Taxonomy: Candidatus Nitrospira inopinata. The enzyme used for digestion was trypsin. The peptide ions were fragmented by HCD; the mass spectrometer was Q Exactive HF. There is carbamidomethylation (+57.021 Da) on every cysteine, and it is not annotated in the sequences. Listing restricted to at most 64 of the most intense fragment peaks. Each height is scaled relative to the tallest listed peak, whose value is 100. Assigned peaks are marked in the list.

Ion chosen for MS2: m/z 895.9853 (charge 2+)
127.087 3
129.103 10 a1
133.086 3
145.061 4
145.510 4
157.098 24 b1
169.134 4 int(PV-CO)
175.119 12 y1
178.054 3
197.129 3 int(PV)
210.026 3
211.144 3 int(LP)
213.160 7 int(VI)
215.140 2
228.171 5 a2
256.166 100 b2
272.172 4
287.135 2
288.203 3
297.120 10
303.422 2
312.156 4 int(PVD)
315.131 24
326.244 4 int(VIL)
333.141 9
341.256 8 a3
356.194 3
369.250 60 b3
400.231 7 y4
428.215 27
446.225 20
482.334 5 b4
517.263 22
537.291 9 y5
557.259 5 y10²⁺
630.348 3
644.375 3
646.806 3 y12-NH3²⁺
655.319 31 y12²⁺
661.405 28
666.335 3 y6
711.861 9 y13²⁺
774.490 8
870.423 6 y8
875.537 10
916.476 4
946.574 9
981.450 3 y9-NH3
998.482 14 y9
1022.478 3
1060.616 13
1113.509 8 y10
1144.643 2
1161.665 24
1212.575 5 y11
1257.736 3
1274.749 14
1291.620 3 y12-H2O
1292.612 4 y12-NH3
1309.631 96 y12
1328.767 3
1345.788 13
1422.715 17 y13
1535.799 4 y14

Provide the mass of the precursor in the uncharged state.
From (m/z − 1.00728) × 2 we get 1789.956 Da.

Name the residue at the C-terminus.
It is arginine (R).

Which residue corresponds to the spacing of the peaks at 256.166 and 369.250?
Subtraction gives 113.084, which matches the residue mass of leucine or isoleucine (L/I) (113.084).

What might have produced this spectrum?
[Carbamyl]-LVILPVDQGFEHGPAR [good, 90%]

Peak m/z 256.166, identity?
m/z 256.166 = b2; the first 2 residues (LV), charge 1+.

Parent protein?
fructose-bisphosphate aldolase (fbaB, A0A0S4KUF4), residues 38 to 53.

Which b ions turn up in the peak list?
b1, b2, b3 and b4.